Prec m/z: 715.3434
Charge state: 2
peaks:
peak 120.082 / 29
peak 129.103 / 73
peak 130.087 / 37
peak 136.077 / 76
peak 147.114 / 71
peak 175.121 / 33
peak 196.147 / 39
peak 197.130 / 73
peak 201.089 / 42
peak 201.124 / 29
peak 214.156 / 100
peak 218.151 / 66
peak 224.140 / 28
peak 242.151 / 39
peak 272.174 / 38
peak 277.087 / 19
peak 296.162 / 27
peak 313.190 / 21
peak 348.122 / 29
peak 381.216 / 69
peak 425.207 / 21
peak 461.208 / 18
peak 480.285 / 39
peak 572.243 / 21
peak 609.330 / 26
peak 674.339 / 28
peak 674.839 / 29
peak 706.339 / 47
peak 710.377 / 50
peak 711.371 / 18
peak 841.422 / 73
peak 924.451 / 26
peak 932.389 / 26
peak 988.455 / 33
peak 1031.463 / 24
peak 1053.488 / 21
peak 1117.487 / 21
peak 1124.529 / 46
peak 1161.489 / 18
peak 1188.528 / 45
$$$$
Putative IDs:
- QLAEM(+15.99)MTEVYAK (prob. 0.99)
Calculated mass: 1428.6629 Da
Error: +6.5 ppm
Measured neutral mass: 1428.672 Da
Order not shown by the fragments: Q1-L2
Annotated peaks: 214.156 a2+ | 136.077 imm(Y) | 129.103 y1-H2O+ | 841.422 y7+ | 147.114 y1+ | 381.216 y3+ | 218.151 y2+ | 710.377 y6+ | 706.339 p-H2O++ | 1188.528 y10+ | 201.089 AE internal | 480.285 y4+ | 242.151 b2+ | 130.087 y1-NH3+ | 988.455 y8+ | 348.122 AEM(+15.99) internal | 201.124 y2-NH3+ | 224.140 b2-H2O+ | 296.162 b3-NH3+ | 609.330 y5+ | 924.451 y8-CH4SO+ | 932.389 b8-H2O+ | 1031.463 b9-H2O+ | 425.207 b4-NH3+ | 572.243 b5-NH3+ | 1117.487 y9+ | 313.190 b3+ | 277.087 EM(+15.99) internal | 461.208 LAEM(+15.99) internal

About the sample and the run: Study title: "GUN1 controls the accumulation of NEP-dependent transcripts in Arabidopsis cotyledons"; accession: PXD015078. Origin (species): Arabidopsis thaliana. The sample: strain: Col-0; genotype: wild type; material: seedlings (cotyledons); treatment: lincomycin; time: 6 days after sowing; extract: soluble protein fraction. Protease used: trypsin. Which instrument? Q Exactive.